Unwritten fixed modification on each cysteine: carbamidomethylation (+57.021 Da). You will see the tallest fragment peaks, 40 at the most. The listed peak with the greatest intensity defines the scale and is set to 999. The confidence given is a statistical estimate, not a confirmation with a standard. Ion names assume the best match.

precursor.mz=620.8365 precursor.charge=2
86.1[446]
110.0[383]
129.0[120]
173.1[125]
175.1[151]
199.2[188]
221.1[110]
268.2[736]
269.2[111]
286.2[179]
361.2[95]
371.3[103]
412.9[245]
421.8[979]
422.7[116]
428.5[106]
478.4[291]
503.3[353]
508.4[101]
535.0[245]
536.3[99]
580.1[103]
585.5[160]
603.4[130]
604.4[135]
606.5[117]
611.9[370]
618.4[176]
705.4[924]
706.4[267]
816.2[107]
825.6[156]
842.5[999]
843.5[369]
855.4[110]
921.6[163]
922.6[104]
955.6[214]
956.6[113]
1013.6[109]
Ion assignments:
imm L/I	86.1
imm H	110.0
b2	173.1
y1	175.1
b3-H2O	268.2
b3	286.2
a4 or y3-H2O	371.3
y8-H2O++	412.9
y8++	421.8
y9++	478.4
y5	503.3
a5	508.4
y10++	535.0
b5	536.3
y11++	585.5
precursor-H2O++	611.9
y6	618.4
y7	705.4
y7 isotope	706.4
y8	842.5
y8 isotope	843.5
y9	955.6
y9 isotope	956.6
Proposed peptide: ATLIHSDGGLTR - 99%
Modifications: none
Chemical formula: C52H89N17O18
Monoisotopic mass: 1239.6571 Da
Precursor mass error: +1.0 ppm
Share of listed intensity explained: 79%
Cleavages seen: 8 of 11
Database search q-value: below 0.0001
Protein match: protein-serine/threonine phosphatase (TGME49_270320, A0A125YZH2)
Residues: 347-358
Residues whose order the peaks leave open: G8-T11

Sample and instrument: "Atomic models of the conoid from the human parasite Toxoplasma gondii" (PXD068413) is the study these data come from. In terms of species, the sample is from Toxoplasma gondii. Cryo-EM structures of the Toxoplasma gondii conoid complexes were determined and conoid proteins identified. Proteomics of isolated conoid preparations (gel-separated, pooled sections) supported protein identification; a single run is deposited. The digest was prepared with trypsin. Analysis was carried out on Orbitrap Eclipse. Low-resolution MS/MS; allow 0.5 m/z on fragment masses.